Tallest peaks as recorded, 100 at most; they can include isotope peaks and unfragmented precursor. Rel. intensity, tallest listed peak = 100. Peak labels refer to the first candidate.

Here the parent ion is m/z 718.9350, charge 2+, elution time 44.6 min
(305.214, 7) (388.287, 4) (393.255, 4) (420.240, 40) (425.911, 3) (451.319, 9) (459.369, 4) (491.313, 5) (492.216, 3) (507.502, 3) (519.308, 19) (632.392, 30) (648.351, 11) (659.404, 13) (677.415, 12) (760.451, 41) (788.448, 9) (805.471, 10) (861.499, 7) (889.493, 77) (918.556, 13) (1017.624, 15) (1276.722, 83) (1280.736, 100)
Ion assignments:
m/z 305.214: intact tag
m/z 420.240: b1
m/z 451.319: y1
m/z 491.313: a2
m/z 519.308: b2
m/z 632.392: b3
m/z 659.404: y3-H2O
m/z 677.415: y3
m/z 760.451: b4
m/z 788.448: y4-NH3
m/z 805.471: y4
m/z 861.499: a5
m/z 889.493: b5
m/z 918.556: y5
m/z 1017.624: y6
Peptide: [TMTpro]-DVLQEPK[TMTpro]
ID confidence: high, 99%
Close rivals: -
Modifications: a TMTpro tag on the N-terminus and a TMTpro tag on K7
Calculated mass: 1435.8532 Da
Mass error: +1.6 ppm
Protein: Neprilysin (MME, P08473)
Residues whose order the peaks leave open: none

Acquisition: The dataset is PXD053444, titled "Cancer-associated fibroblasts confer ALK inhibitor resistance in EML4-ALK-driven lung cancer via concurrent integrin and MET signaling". The biological source of the sample is Homo sapiens. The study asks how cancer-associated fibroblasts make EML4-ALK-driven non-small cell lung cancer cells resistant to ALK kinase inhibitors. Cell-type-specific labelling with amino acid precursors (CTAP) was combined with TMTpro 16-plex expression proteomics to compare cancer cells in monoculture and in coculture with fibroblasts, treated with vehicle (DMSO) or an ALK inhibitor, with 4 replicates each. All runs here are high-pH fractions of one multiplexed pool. Recorded for this sample: run type: fraction series; extract: whole proteome (no phospho-enrichment); tmt channels: vehicle (DMSO) or ALK inhibitor (AL1), monoculture or coculture with fibroblasts, 4 replicates each; fraction: 11. Digestion protease: trypsin. These spectra were measured on Q Exactive.